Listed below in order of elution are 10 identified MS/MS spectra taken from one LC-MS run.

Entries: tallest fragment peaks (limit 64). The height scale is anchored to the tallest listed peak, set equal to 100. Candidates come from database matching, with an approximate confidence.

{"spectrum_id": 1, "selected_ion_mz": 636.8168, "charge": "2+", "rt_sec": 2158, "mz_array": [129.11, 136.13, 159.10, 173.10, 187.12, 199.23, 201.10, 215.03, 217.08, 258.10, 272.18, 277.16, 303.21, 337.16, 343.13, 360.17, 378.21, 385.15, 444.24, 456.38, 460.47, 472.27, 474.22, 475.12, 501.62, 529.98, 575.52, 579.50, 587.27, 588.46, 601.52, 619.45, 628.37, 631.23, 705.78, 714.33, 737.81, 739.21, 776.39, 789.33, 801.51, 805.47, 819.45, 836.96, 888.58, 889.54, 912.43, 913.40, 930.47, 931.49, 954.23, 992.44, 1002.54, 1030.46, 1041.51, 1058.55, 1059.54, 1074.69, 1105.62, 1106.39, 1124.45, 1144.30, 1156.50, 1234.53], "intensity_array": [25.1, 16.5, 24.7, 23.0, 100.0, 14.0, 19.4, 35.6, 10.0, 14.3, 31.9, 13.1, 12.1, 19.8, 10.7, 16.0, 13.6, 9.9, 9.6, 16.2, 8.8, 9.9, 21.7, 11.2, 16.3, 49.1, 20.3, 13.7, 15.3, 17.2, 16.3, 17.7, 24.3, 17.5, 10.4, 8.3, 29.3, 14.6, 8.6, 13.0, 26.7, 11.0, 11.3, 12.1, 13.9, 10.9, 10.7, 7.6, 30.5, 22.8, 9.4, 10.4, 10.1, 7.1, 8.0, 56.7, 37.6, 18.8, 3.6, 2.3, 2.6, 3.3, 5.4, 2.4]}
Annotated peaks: 337.16: y3 | 474.22: y4 | 587.27: y5 | 801.51: y7 | 930.47: y8 | 1058.55: y10 | 529.98: y10 2+ | 579.50: y11 2+ | 215.03: b2 | 272.18: b3 | 343.13: b4 | 472.27: b5 | 129.11: y1-H2O | 912.43: y8-H2O | 1041.51: y10-NH3 | 187.12: a2 | 444.24: a5 | 931.49: y8 isotope | 1059.54: y10 isotope
Rank 1: DVGAETLLHSCK, 90%
Protein match: Cytosolic non-specific dipeptidase (Cndp2, Q9D1A2); Protein's organism: Mus musculus

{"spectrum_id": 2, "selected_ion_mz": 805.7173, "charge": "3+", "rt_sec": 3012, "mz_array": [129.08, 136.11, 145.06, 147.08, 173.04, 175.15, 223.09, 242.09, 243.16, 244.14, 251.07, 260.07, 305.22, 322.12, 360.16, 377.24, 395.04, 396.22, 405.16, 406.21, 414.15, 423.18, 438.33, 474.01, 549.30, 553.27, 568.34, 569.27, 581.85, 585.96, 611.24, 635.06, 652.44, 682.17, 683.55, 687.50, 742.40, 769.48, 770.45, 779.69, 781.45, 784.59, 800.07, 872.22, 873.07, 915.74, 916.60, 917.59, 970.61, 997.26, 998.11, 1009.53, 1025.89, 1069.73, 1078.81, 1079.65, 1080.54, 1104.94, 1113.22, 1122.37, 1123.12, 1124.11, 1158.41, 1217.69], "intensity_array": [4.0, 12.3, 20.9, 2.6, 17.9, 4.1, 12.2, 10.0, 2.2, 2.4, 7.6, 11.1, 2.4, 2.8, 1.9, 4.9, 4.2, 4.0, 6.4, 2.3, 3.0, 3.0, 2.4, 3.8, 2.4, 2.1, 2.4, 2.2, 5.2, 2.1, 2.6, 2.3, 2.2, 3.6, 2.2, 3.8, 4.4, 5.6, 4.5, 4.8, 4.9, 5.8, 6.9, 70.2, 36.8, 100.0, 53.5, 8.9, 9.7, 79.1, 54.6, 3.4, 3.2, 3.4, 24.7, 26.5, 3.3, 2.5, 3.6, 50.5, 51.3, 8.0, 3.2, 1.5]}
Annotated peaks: 175.15: y1 | 322.12: y2 | 549.30: y4 | 769.48: y6 | 1217.69: y10 | 687.50: y11 2+ | 872.22: y15 2+ | 915.74: y16 2+ | 997.26: y17 2+ | 1078.81: y18 2+ | 1122.37: y19 2+ | 173.04: b2 | 260.07: b3 | 423.18: b4 | 305.22: y2-NH3 | 242.09: b3-H2O | 405.16: b4-H2O | 145.06: a2 | 136.11: Y immonium | 406.21: b4-H2O isotope
Rank 1: TASYYSPSGQREFTAGYVQFR, 99%
Modified residues: none; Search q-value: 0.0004; Protein match: Intelectin-1a (Itln1, O88310); Protein's organism: Mus musculus; Residues the ladder does not order: T1-A2, P7-Q10, E12-A15, G16-Y17, V18-Q19

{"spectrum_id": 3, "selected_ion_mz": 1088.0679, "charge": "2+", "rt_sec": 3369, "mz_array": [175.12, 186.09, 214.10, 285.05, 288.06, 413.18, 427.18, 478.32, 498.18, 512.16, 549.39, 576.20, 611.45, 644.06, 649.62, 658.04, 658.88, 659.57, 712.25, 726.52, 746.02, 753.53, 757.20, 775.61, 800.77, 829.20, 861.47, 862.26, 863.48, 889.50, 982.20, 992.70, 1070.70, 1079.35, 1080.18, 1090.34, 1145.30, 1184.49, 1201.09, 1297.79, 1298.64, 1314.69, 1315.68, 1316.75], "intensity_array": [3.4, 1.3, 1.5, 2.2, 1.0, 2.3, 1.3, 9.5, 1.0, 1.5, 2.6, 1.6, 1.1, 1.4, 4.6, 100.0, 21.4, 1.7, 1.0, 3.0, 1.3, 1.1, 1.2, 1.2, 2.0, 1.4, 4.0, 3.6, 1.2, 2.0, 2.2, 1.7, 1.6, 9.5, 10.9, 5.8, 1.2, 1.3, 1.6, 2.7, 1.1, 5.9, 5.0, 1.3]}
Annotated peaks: 175.12: y1 | 726.52: y6 | 889.50: y7 | 1314.69: y11 | 658.04: y11 2+ | 800.77: y14 2+ | 285.05: b3 | 413.18: b4 | 861.47: b8 | 1297.79: y11-NH3 | 1079.35: precursor-H2O 2+ | 1298.64: y11-NH3 isotope | 1315.68: y11 isotope
Rank 1: NVAQYGLDPATRYPNLNLR, 99%
Modified residues: none; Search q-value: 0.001; Protein match: [F-actin]-monooxygenase MICAL1 (Mical1, Q8VDP3); Protein's organism: Mus musculus; Residues the ladder does not order: N1-A3, G6-D8, P9-R12, P14-L18

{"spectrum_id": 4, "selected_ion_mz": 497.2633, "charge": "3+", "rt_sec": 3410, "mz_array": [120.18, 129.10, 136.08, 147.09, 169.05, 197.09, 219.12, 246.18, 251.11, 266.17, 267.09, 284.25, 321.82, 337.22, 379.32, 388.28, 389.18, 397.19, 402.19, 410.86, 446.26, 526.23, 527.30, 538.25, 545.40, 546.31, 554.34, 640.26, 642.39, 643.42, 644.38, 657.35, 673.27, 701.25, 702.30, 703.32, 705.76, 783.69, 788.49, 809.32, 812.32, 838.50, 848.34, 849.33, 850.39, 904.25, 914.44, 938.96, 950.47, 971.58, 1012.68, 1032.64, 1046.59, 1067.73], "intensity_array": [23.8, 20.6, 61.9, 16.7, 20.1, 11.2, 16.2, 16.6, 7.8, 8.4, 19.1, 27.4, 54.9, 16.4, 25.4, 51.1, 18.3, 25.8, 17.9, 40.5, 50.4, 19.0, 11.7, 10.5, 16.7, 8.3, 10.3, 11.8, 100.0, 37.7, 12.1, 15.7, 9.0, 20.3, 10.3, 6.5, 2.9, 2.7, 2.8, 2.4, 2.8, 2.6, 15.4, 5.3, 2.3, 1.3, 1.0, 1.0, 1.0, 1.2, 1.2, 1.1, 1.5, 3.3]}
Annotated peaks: 147.09: y1 | 246.18: y2 | 446.26: y4 | 545.40: y5 | 642.39: y6 | 321.82: y6 2+ | 1067.73: y9 | 538.25: b4 | 701.25: b5 | 848.34: b6 | 129.10: y1-H2O | 267.09: a2 | 673.27: a5 | 120.18: F immonium | 136.08: Y immonium | 643.42: y6 isotope | 702.30: b5 isotope | 849.33: b6 isotope
Rank 1: YMKDYFPVSLVK, 99%
Modified residues: none; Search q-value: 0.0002; Protein match: 2-acylglycerol O-acyltransferase 2 (Mogat2, Q80W94); Protein's organism: Mus musculus; Residues the ladder does not order: Y1-K3, S9-L10

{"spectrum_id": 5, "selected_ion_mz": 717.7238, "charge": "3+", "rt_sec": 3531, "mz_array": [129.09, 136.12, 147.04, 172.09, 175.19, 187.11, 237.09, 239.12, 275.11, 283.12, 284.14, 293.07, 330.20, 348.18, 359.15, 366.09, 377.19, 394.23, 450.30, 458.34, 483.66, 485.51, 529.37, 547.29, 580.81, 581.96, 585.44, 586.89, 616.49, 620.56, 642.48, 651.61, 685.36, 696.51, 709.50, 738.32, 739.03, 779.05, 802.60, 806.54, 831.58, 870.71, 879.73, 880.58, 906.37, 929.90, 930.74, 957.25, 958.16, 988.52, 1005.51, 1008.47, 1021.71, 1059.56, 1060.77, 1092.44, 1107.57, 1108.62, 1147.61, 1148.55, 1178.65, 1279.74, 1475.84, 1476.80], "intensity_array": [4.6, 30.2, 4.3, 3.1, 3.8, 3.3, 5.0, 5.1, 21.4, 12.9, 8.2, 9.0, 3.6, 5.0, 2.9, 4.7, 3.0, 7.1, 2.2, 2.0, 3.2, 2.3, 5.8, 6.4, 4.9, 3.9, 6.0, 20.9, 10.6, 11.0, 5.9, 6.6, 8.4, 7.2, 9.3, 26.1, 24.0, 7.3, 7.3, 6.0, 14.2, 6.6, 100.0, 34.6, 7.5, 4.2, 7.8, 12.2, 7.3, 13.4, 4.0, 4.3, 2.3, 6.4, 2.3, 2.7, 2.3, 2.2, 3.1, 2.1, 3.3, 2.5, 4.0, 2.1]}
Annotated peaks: 147.04: y1 | 1008.47: y8 | 1107.57: y9 | 1178.65: y10 | 1279.74: y11 | 1475.84: y13 | 738.32: y13 2+ | 802.60: y14 2+ | 879.73: y16 2+ | 586.89: y16 3+ | 620.56: y17 3+ | 293.07: b2 | 394.23: b3 | 129.09: y1-H2O | 275.11: b2-H2O | 366.09: a3 | 136.12: Y immonium | 1476.80: y13 isotope
Rank 1: (+42.01)-SYTPGQPVTAVVQRVEIHK, 99%
Modified residues: acetylation on the N-terminus; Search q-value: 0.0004; Protein match: Tax1-binding protein 3 (Tax1bp3, Q9DBG9); Protein's organism: Mus musculus; Residues the ladder does not order: S1-Y2, P4-G5, P7-V8, V12-H18

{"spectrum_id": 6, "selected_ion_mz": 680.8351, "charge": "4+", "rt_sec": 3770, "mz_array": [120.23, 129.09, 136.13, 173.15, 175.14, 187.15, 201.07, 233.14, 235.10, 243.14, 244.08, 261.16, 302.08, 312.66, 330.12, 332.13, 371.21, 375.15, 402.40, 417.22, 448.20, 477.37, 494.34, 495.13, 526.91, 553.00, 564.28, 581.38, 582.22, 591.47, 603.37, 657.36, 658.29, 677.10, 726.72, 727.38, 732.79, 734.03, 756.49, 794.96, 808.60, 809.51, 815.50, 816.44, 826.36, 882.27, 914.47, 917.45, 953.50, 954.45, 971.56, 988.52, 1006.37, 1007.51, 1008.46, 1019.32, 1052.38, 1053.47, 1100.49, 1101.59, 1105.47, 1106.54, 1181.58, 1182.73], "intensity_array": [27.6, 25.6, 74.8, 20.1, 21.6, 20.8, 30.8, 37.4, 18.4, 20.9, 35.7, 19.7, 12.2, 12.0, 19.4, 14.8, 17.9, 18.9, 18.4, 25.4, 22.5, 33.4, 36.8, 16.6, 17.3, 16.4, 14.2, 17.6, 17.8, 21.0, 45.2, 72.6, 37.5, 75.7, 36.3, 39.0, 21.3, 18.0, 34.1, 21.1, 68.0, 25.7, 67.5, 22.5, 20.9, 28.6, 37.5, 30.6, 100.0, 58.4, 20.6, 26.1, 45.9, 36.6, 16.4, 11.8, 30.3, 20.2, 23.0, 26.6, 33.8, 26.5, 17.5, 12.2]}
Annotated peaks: 371.21: y3 | 727.38: y6 | 953.50: y8 | 477.37: y8 2+ | 1052.38: y9 | 526.91: y9 2+ | 1181.58: y10 | 591.47: y10 2+ | 726.72: y13 2+ | 808.60: y14 2+ | 494.34: b5 | 657.36: b6 | 1006.37: b9 | 1105.47: b10 | 129.09: y1-H2O | 988.52: b18-H2O 2+ or b9-H2O | 136.13: Y immonium | 658.29: b6 isotope | 954.45: y8 isotope | 1007.51: b9 isotope | 1053.47: y9 isotope | 1106.54: b10 isotope | 1182.73: y10 isotope
Rank 1: HGGELYFSDVYASLEVPEDIKSHK, 90%
Modified residues: none; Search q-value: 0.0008; Protein match: Arsenite methyltransferase (As3mt, Q91WU5); Protein's organism: Mus musculus; Residues the ladder does not order: H1-L5, F7-D9, A12-L14, P17-E18, D19-K21, S22-K24

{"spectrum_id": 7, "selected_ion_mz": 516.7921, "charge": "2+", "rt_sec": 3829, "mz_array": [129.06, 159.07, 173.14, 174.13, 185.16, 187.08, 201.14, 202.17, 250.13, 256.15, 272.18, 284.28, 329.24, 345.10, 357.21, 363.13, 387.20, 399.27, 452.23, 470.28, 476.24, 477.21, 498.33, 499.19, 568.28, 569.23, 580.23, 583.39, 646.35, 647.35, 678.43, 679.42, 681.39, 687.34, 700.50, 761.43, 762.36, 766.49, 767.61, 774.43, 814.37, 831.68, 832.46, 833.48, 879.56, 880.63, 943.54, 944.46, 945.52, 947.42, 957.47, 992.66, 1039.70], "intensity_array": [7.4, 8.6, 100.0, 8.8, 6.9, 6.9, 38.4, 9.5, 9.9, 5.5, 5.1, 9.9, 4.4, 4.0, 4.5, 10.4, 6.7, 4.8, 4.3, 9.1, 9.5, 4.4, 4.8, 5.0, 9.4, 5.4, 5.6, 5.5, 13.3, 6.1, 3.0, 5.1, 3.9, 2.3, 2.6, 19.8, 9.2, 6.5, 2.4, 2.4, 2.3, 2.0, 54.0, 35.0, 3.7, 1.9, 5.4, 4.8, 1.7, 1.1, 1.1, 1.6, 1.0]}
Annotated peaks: 250.13: y2 | 363.13: y3 | 476.24: y4 | 646.35: y6 | 761.43: y7 | 832.46: y8 | 201.14: b2 | 272.18: b3 | 387.20: b4 | 129.06: y1-H2O | 345.10: y3-H2O | 814.37: y8-H2O | 766.49: b8-NH3 | 173.14: a2 | 647.35: y6 isotope | 762.36: y7 isotope | 767.61: b8-NH3 isotope | 833.48: y8 isotope
Rank 1: SLADGILLCK, 90%
Protein match: Plastin-1 (Pls1, Q3V0K9); Protein's organism: Mus musculus

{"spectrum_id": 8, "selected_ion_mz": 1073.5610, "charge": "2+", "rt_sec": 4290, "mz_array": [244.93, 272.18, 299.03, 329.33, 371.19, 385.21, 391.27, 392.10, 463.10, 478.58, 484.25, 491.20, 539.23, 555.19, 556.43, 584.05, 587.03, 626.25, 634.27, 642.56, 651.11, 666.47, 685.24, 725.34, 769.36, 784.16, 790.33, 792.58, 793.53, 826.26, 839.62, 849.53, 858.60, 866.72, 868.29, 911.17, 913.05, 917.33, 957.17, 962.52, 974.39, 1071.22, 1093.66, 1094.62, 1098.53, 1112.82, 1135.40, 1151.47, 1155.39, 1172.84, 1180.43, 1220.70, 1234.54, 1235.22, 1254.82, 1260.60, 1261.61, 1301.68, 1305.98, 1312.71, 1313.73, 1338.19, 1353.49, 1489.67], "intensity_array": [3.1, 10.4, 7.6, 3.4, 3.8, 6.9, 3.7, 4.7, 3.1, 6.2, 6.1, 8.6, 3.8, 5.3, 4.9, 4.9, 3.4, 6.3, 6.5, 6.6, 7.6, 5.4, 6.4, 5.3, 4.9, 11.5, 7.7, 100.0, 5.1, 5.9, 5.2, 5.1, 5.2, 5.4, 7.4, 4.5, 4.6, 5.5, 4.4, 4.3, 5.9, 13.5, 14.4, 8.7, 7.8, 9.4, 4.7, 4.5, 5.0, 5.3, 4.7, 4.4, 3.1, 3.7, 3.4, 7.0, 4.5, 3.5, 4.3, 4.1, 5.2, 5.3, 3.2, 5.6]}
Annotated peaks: 385.21: y3 | 484.25: y4 | 626.25: b7 | 1353.49: b15 | 685.24: a8 | 272.18: y2 or b3
Rank 1: AEAPGTVSSAAEGPKDPPVLPR, 90%
Modified residues: none; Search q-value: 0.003; Protein match: NudC domain-containing protein 3 (Nudcd3, Q8R1N4); Protein's organism: Mus musculus; Residues the ladder does not order: A1-V7, S8-K15, D16-P18, L20-R22

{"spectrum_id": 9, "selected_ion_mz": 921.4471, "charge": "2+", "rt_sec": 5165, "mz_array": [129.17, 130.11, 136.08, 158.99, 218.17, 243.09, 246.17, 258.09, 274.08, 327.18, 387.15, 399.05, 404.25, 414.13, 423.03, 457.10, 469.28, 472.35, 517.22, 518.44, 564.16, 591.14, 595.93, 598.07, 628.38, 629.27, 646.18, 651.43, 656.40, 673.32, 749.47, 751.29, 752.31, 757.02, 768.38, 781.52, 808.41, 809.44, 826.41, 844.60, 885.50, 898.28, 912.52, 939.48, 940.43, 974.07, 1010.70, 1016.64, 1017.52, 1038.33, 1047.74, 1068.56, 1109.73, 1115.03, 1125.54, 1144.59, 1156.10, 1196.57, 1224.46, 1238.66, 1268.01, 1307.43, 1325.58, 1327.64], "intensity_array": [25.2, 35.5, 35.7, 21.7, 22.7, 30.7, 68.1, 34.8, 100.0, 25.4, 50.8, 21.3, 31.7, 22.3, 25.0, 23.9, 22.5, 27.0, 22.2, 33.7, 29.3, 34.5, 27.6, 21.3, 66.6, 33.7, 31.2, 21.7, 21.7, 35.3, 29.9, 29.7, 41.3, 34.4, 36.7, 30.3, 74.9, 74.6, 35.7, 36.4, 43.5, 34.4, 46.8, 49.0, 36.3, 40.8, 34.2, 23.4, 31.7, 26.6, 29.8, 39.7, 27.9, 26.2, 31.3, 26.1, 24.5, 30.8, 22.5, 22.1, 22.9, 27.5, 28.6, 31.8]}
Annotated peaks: 218.17: y2 | 404.25: y4 | 517.22: y5 | 751.29: y7 | 808.41: y8 | 939.48: y9 | 1068.56: y10 | 1196.57: y11 | 1325.58: y12 | 274.08: b2 | 387.15: b3 | 1307.43: b11-NH3 | 246.17: a2 | 158.99: W immonium | 940.43: y9 isotope
Rank 1: SWIEEQEMGSFLSVAK with an M+1 precursor, 90%
Modified residues: none; Residues the ladder does not order: S1-W2, S10-F11, S13-V14, A15-K16

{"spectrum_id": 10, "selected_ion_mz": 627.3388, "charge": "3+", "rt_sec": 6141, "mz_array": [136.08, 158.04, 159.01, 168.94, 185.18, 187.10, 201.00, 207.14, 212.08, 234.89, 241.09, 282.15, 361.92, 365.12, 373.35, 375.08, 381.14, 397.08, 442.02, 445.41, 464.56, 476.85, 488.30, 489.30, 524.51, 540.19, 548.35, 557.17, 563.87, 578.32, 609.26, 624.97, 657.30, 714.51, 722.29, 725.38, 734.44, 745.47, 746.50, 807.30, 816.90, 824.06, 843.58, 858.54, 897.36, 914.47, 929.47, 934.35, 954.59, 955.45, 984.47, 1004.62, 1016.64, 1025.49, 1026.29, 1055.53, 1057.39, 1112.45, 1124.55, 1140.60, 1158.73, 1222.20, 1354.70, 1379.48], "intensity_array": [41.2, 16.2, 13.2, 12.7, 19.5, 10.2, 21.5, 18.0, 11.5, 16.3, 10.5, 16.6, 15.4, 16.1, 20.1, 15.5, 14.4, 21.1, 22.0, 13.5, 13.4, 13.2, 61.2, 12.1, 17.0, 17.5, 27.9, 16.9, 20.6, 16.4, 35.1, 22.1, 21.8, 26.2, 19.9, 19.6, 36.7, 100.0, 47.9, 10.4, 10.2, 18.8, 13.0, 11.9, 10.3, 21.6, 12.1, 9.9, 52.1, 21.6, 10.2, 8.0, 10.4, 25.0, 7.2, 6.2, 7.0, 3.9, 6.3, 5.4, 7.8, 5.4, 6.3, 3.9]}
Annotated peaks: 365.12: y3 | 745.47: y7 | 373.35: y7 2+ | 858.54: y8 | 929.47: y9 | 1016.64: y10 | 1158.73: y12 | 609.26: b6 | 722.29: b7 | 361.92: b7 2+ | 1140.60: y12-H2O | 1004.62: b11-H2O | 207.14: a2 | 136.08: Y immonium | 746.50: y7 isotope
Rank 1: YAICSALAASALPALVMSK, 90%
Protein match: Large ribosomal subunit protein uL4 (Rpl4, Q9D8E6); Protein's organism: Mus musculus

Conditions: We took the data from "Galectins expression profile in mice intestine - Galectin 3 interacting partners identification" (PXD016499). Sample origin: Mus musculus. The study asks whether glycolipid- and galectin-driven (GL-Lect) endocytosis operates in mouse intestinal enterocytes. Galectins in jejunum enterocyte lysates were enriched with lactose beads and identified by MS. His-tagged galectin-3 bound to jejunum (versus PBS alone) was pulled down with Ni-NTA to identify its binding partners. Sample conditions: strain: C57BL/6; material: jejunum enterocytes. Peptides were produced with trypsin as the protease. Peptide fragmentation: HCD. Fragment m/z values are accurate only to about 0.5.